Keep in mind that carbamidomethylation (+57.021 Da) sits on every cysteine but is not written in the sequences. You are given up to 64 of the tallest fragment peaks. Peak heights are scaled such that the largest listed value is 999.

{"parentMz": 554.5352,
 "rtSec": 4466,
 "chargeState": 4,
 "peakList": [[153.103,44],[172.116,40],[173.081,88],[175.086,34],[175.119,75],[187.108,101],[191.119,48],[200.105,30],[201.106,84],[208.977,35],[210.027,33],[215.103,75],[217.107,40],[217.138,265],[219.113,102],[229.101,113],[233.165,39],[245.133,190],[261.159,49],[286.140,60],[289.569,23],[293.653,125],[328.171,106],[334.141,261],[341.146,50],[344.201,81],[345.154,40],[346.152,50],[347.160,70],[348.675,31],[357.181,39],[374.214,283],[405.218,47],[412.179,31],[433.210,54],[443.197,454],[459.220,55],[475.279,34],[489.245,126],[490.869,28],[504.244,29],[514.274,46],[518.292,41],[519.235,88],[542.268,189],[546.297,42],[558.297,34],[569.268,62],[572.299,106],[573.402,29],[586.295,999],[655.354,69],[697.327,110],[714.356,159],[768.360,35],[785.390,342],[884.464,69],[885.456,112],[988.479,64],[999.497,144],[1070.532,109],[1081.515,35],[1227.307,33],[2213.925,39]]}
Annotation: 175.12 = y1 +R, 374.21 = y3 +QA, 489.25 = y4 +D, 586.30 = y5 +P, 293.65 = y5^2, 714.36 = y6 +Q, 785.39 = y7 +A, 884.46 = y8 +V, 999.50 = y9 +D, 1070.53 = y10 +A, 245.13 = b2 +MI, 344.20 = b3 +V, 572.30 = b5 +PM, 885.46 = b8 +VDV, 357.18 = y3-NH3, 569.27 = y5-NH3, 697.33 = y6-NH3, 348.68 = y6-H2O^2, 768.36 = y7-NH3, 217.14 = a2, 187.11 = int VD-CO, 191.12 = int FA-CO, 200.11 = int AQ, 201.11 = int PM-CO, 215.10 = int VD, 219.11 = int FA, 229.10 = int PM, 233.17 = int IF-CO, 261.16 = int IF, 286.14 = int ADV, 328.17 = int VPM, 334.14 = int FAD, 341.15 = int QPD, 433.21 = int FADV, 443.20 = int PMVD, 542.27 = int PMVDV, 655.35 = int PMVDVI
Interpretation: MIVPMVDVIFADVAQPDQAR - 0.99
Modifications: none
Precursor mass error: -2.7 ppm
Share of listed intensity explained: 82%
Backbone bonds with an ion: 13 of 19
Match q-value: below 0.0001
From protein: rRNA 2'-O-methyltransferase fibrillarin (FUG_LOCUS512013, A0A2H3HP16)
Taxon: Gibberella zeae
Observed mass: 2214.112 Da

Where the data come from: Organism(s): Fusarium graminearum. Sample details: extract: stress granule-enriched fraction. Protease for the digest: trypsin. Which instrument? Q Exactive.